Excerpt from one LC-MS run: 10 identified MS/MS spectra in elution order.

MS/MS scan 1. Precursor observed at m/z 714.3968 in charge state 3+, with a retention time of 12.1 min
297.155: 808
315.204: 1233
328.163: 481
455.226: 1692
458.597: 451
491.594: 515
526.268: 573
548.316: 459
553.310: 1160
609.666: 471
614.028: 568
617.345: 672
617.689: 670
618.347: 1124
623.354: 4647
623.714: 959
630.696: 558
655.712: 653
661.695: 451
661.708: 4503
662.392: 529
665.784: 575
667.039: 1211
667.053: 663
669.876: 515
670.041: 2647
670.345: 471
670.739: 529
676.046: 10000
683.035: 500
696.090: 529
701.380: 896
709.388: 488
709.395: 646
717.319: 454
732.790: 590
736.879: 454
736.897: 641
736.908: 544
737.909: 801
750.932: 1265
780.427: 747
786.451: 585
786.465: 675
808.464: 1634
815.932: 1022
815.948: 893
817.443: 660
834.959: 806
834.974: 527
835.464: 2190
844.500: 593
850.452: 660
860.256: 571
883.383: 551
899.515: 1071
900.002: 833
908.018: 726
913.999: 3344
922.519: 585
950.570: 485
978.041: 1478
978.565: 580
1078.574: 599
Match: SAPAQAPKGAQAPKGAQAPVKAP (high, 90%)
Fragment ions: 315.204 y3 +KAP; 808.464 y17^2; 908.018 y19^2 +QA; 661.708 y21^3 +PA; 455.226 b5; 526.268 b6 +A; 1078.574 b12; 780.427 b17^2; 815.932 b18^2 +A; 913.999 b20^2 +PV; 978.041 b21^2 +K; 623.354 y13-NH3^2; 835.464 y18-NH3^2; 899.515 y19-NH3^2; 297.155 int. PAQ; 328.163 int. GAQA; 553.310 int. PKGAQA

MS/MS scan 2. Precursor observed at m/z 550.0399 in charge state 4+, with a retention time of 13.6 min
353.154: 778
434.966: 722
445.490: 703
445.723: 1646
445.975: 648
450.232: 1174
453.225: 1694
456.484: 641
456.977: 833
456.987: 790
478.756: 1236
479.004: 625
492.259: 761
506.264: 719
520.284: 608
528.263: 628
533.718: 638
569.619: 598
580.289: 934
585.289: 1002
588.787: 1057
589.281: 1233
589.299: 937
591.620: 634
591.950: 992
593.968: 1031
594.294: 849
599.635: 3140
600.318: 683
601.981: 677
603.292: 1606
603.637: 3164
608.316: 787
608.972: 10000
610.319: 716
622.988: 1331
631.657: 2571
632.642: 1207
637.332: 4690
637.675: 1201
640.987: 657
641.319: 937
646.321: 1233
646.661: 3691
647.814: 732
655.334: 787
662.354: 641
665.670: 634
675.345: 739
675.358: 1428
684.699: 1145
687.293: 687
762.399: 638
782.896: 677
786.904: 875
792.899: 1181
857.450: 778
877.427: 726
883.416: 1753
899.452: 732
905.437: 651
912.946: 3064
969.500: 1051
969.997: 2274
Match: SHQKRAPSFHDKYGNAILAG (high, 90%)
Fragment ions: 353.154 b3 +SHQ; 520.284 b9^2; 646.321 b11^2 +HD; 528.263 b13^3 +KY; 877.427 b15^2 +GN; 585.289 b15^3; 912.946 b16^2 +A; 608.972 b16^3; 969.500 b17^2 +I; 646.661 b17^3; 580.289 b10-NH3^2; 782.896 b13-H2O^2; 969.997 b17^2 iso1

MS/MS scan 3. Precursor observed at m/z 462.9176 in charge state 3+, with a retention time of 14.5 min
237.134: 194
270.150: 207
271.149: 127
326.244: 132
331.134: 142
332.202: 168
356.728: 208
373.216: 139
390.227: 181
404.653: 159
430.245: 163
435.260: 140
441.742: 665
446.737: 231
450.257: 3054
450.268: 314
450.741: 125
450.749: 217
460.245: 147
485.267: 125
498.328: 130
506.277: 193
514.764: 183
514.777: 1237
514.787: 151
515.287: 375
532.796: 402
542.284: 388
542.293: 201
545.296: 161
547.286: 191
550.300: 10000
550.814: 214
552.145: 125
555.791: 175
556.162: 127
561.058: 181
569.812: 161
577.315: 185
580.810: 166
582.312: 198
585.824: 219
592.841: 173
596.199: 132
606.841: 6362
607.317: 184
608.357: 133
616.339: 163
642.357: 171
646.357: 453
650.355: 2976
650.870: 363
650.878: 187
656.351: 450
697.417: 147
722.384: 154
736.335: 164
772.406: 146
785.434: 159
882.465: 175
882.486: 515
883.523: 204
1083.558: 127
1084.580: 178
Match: SSLAEPRVSVREG (very high, 99%)
Fragment ions: 460.245 y4; 547.286 y5 +S; 646.357 y6 +V; 450.257 y8^2 +PR; 514.777 y9^2 +E; 550.300 y10^2 +A; 606.841 y11^2 +L; 650.355 y12^2 +S; 656.351 b12^2; 785.434 y7-NH3; 882.486 y8-NH3; 441.742 y8-NH3^2; 270.150 b3-H2O

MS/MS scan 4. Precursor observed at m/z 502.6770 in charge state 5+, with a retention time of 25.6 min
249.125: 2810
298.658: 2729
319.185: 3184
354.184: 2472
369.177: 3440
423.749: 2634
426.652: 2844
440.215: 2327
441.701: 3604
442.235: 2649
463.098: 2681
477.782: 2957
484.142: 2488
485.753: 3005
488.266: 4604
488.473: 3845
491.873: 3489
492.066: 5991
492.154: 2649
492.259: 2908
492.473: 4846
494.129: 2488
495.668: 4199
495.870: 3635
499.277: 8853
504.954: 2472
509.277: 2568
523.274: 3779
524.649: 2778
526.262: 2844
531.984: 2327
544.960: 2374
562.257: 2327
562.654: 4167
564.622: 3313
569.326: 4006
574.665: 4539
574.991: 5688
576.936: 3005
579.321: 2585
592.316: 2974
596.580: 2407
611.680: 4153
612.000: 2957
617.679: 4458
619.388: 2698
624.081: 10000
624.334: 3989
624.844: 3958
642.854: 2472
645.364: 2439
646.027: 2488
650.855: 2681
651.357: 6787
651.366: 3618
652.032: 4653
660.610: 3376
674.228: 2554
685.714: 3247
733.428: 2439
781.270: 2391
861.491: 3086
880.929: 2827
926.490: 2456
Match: QKEATTEQQLRELFEKQKFK (high, 90%)
Fragment ions: 477.782 y7^2; 733.428 y11^2; 531.984 y12^3 +Q; 861.491 y13^2 +Q; 574.665 y13^3; 617.679 y14^3 +E; 651.357 y15^3 +T; 369.177 b3-NH3; 440.215 b4-NH3; 499.277 prec-NH3^5

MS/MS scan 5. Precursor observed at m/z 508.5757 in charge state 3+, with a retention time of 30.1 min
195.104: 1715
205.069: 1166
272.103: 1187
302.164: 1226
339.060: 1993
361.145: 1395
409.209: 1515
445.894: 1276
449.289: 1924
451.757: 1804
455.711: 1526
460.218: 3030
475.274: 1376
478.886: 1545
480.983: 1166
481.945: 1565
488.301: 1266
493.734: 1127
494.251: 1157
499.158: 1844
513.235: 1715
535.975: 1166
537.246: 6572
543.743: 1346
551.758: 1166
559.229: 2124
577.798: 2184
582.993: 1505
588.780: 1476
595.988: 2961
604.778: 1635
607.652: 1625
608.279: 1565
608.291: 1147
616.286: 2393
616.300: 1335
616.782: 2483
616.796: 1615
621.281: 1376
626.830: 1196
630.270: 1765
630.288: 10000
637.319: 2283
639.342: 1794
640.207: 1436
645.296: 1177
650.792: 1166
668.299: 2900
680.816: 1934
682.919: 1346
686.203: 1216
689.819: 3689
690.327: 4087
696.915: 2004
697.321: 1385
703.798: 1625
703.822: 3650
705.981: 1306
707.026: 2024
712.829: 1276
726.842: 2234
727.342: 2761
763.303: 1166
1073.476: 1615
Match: ASDSKHFHYWFV (high, 90%)
Fragment ions: 726.842 y11^2; 455.711 b8^2; 1073.476 b9 +Y; 537.246 b9^2; 630.288 b10^2 +W; 703.822 b11^2 +F; 608.279 b6-H2O; 621.281 b10-H2O^2; 727.342 y11^2 iso1

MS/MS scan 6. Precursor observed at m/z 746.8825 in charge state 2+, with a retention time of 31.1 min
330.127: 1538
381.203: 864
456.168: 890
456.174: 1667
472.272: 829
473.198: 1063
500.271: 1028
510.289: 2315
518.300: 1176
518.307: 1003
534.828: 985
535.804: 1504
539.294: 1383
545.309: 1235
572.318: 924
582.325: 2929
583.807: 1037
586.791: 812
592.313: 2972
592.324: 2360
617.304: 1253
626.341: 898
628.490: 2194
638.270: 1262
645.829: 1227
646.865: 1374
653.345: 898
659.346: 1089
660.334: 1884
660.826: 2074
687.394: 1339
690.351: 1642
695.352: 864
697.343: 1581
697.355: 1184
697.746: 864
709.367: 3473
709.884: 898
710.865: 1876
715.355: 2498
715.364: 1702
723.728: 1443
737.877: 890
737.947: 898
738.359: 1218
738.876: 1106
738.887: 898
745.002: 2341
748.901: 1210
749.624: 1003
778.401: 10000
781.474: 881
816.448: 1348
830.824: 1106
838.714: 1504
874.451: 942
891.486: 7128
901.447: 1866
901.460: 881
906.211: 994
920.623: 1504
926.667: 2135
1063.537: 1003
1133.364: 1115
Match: [+42.0106]-ASESGKLWGGRFVG (very high, 99%)
Fragment ions: 592.324 y6; 778.401 y7 +W; 891.486 y8 +L; 510.289 y9^2 +K; 582.325 y11^2 +SG; 690.351 y13^2 +SE; 330.127 b3 +[+42.0106]-ASE; 715.364 b7; 901.447 b8 +W; 709.367 b13^2; 874.451 y8-NH3; 456.174 b5-H2O; 697.355 b7-H2O; 737.877 prec-H2O^2; 738.359 prec-NH3^2

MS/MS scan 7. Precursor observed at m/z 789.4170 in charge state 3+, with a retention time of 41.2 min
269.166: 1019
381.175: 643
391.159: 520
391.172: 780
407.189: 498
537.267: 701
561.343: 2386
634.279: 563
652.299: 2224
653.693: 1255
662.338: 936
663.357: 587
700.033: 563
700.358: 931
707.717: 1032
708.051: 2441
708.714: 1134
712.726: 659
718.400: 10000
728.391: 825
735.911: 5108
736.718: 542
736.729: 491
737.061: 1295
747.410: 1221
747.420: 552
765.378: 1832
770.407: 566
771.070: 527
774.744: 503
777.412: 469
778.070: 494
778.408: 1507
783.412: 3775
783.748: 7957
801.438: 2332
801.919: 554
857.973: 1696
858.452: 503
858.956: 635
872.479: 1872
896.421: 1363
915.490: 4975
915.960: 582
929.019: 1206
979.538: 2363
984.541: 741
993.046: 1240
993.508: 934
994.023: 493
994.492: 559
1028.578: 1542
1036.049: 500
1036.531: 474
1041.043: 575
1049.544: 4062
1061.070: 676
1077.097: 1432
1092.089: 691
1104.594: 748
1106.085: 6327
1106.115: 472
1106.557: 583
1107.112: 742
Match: GTSYKDLMPHDLARAALSGLLH (high, 90%)
Fragment ions: 269.166 y2 +LH; 561.343 y11^2; 735.911 y14^2 +PHD; 801.438 y15^2 +M; 857.973 y16^2 +L; 915.490 y17^2 +D; 979.538 y18^2 +K; 1061.070 y19^2 +Y; 707.717 y19^3; 1104.594 y20^2 +S; 736.729 y20^3; 770.407 y21^3 +T; 537.267 b5; 652.299 b6 +D; 765.378 b7 +L; 896.421 b8 +M; 1049.544 b20^2; 1106.085 b21^2 +L; 391.159 b4-H2O; 634.279 b6-H2O; 1041.043 b20-NH3^2; 783.412 prec-H2O^3; 783.748 prec-NH3^3; 708.051 y19^3 iso1

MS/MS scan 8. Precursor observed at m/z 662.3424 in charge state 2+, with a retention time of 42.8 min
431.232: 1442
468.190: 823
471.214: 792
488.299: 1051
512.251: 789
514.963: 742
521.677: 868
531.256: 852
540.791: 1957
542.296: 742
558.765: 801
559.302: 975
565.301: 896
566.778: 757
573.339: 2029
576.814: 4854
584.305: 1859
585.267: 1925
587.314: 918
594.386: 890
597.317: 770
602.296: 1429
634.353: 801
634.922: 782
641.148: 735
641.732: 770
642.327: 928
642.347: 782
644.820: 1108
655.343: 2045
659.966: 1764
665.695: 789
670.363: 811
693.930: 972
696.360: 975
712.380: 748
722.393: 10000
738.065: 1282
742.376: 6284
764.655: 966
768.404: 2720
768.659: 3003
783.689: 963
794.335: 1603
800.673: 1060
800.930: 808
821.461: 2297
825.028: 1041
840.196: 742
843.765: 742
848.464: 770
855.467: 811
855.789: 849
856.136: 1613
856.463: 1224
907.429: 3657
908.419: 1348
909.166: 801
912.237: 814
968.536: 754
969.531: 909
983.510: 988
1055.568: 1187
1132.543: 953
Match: GNPSFVPLSKFM (very high, 99%)
Fragment ions: 512.251 y4; 722.393 y6 +PL; 821.461 y7 +V; 968.536 y8 +F; 1055.568 y9 +S; 576.814 y10^2 +P; 602.296 b6; 585.267 b6-NH3; 431.232 int. PSFV; 573.339 int. PLSKF
Another precursor seems to contribute: NAAGHLDDLPGALSALSDLH, charge 3, m/z 663.00; its peaks: 584.305 y5; 655.343 y6; 742.376 y7; 907.429 b9; 1132.543 b12

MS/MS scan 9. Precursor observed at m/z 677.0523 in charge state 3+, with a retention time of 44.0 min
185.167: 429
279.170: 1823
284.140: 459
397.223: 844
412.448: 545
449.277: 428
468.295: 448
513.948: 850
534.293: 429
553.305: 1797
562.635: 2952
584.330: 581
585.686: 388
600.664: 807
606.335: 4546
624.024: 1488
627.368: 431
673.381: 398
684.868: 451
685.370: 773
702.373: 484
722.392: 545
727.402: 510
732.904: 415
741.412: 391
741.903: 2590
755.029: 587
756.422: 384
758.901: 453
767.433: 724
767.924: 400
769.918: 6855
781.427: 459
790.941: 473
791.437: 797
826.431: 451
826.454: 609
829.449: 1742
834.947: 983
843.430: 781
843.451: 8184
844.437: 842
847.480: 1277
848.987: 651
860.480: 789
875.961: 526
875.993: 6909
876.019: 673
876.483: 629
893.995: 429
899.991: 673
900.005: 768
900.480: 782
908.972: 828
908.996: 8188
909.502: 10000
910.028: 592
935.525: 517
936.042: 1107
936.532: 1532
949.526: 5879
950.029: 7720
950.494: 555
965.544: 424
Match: VLPWLKDKLKDEDLGFL (very high, 99%)
Fragment ions: 279.170 y2 +FL; 449.277 y4 +LG; 767.433 y13^2; 860.480 y14^2 +W; 908.996 y15^2 +P; 606.335 y15^3; 965.544 y16^2 +L; 790.941 b13^2; 847.480 b14^2 +L; 875.993 b15^2 +G; 949.526 b16^2 +F; 702.373 y12-NH3^2; 899.991 y15-H2O^2; 900.480 y15-NH3^2; 185.167 a2; 397.223 int. LPW; 791.437 b13^2 iso1; 909.502 y15^2 iso1; 950.029 b16^2 iso1

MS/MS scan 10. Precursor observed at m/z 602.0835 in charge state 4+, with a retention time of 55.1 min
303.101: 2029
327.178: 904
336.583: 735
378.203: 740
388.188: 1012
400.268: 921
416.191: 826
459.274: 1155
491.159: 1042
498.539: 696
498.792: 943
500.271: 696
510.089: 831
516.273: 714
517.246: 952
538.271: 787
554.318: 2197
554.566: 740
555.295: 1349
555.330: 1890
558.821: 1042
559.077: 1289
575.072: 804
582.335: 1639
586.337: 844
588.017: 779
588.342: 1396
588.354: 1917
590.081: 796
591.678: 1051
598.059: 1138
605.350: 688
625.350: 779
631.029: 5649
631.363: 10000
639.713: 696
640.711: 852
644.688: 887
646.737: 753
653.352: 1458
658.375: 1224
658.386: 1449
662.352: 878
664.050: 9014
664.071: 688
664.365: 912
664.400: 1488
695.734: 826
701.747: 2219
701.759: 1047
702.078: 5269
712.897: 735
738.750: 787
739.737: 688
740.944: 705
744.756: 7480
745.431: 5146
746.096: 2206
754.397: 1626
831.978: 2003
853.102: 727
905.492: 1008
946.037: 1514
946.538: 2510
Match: [+42.0106]-MELVEVLKRGVQQVTGHGGLRG (very high, 99%)
Fragment ions: 459.274 y5; 653.352 y7 +GH; 327.178 y7^2; 754.397 y8 +T; 555.295 y11^2 +QQV; 831.978 y16^2; 588.017 y17^3 +V; 946.037 y18^2 +E; 631.029 y18^3; 664.050 y19^3 +V; 701.747 y20^3 +L; 744.756 y21^3 +E; 558.821 y21^4; 303.101 b2 +[+42.0106]-ME; 416.191 b3 +L; 712.897 b12^2; 905.492 b16^2; 388.188 a3; 631.363 y18^3 iso1; 702.078 y20^3 iso1; 946.538 y18^2 iso1

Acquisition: Organism of origin: Mus musculus. Sample conditions: material: liver; extract: endogenous peptide extract. The peptides went into the measurement without being digested by a protease. The instrument was timsTOF HT.